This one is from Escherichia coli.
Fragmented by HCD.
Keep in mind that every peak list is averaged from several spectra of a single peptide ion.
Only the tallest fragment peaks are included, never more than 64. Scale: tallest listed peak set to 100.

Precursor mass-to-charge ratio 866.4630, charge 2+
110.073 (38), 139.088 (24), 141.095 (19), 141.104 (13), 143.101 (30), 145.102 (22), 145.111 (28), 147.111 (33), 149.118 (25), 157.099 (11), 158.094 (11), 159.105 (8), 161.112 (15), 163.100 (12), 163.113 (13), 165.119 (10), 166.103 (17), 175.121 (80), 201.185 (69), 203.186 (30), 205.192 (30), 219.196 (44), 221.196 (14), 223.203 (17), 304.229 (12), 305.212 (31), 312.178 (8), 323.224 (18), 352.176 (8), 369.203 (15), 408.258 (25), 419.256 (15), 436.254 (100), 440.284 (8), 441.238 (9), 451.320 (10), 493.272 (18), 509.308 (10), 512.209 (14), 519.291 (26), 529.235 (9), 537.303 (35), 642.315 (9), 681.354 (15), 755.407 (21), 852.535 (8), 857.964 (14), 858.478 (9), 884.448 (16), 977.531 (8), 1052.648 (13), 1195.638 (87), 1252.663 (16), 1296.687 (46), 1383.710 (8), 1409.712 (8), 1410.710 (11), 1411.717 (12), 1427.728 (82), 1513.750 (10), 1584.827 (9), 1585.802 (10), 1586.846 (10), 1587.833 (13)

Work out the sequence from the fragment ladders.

Precursor m/z 866.4630 at 2+ works out to 1730.911 Da neutral mass.

From the C-terminus, the y series, with water plus one proton (19.018) as its origin:
y1 175.121: +156.103 = R
y2 312.178: +137.057 = H
y3 369.203: +57.025 = G
y 529.235: +160.032 = a gap (could be C + G, in either order)
y 642.315: +113.080 = L/I
y 755.407: +113.092 = L/I
y 884.448: +129.041 = E
y 1195.638: +311.190 = an unread stretch
y 1296.687: +101.049 = T
End of the y ladder to MH+: 435.23 = M with the terminal +304.21

b-ion ladder, read starting at the N-terminus, from a single proton (1.007):
b1 436.254: +435.247 = M with the terminal +304.21
b2 537.303: +101.049 = T
b 977.531: +440.228 = an unread stretch

Partial sequence: [iTRAQ8plex]-MT<311.190>ELL<160.032>GHR. Read L as L or I.

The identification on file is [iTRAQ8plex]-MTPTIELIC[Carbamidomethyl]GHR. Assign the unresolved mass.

311.190 = PTI (calculated 311.185)
160.032 = C[Carbamidomethyl] (calculated 160.031)
Its calculated mass is 1730.911 Da, and the precursor gives 1730.911.

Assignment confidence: near certain
Matched peaks:
110.073: H immonium
158.094: y1-NH3
175.121: y1
305.212: cleaved tag
312.178: y2
352.176: y3-NH3
369.203: y3
408.258: a1
436.254: b1
441.238: internal-PTIE
509.308: a2
512.209: y4-NH3
519.291: b2-H2O
529.235: y4
537.303: b2
642.315: y5
755.407: y6
857.964: p-NH3^2+
858.478: p-NH3^2+ isotope
884.448: y7
977.531: b6
1195.638: y10
1296.687: y11